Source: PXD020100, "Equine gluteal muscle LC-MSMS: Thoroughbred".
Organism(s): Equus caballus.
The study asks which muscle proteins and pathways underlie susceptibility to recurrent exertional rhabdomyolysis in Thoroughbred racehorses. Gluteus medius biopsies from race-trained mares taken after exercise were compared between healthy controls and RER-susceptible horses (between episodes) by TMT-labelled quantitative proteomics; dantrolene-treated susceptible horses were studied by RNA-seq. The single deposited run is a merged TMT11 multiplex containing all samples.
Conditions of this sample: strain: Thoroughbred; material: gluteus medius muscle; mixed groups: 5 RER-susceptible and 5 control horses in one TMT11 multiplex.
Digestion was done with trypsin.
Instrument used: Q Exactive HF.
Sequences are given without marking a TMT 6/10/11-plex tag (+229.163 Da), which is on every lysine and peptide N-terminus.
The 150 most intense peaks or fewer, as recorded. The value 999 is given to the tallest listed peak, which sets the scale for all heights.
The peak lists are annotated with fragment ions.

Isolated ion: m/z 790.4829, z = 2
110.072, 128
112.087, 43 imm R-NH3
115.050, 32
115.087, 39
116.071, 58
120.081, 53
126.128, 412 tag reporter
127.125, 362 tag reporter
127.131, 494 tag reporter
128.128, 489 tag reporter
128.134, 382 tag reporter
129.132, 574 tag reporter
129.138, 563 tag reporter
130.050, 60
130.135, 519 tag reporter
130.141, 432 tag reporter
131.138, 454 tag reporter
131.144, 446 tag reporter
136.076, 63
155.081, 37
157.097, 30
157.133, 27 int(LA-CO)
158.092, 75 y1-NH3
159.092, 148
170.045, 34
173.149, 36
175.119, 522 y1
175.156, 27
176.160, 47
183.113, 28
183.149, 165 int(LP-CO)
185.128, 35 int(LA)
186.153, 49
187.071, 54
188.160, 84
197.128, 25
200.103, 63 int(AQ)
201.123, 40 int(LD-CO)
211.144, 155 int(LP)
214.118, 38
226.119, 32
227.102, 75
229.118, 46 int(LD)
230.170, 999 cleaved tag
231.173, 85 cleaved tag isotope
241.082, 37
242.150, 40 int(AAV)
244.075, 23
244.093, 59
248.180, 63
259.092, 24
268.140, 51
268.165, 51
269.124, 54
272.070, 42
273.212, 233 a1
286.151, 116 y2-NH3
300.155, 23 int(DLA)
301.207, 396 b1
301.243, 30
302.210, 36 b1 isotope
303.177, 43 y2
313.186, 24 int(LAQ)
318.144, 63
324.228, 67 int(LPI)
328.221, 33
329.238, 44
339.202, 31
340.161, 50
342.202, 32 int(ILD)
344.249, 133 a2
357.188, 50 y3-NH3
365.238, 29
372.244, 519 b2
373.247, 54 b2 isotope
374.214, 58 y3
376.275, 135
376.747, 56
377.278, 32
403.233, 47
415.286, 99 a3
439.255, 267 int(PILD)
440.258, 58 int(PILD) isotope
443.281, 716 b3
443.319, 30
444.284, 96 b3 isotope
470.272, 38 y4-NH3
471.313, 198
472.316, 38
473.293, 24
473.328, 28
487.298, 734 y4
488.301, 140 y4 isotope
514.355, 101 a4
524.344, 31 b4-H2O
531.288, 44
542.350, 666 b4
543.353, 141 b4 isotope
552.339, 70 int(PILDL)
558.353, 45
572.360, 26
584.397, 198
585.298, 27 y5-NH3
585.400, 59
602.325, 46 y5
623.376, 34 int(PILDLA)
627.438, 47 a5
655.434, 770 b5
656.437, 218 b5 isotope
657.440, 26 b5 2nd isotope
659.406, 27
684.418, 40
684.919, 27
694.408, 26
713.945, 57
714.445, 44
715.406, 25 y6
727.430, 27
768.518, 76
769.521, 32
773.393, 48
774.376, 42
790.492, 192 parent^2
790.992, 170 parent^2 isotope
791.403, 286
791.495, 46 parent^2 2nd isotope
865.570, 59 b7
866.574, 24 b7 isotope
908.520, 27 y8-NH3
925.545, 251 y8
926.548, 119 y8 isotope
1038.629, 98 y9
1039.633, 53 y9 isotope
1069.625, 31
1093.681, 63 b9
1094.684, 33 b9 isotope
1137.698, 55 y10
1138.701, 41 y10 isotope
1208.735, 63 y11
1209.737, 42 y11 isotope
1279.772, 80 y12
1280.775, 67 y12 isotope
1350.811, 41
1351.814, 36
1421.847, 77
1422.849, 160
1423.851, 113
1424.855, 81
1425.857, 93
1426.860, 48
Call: AAAVLPILDLAQR
Conf.: secure, 99%
Mods: only the fixed ones
Molecular formula: C69[13C]4H127N18[15N]O19
Precursor mass error: -9.3 ppm
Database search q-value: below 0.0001
Protein's organism: Equus caballus
Measured neutral mass: 1578.951 Da
Residues the ladder does not order: P6-I7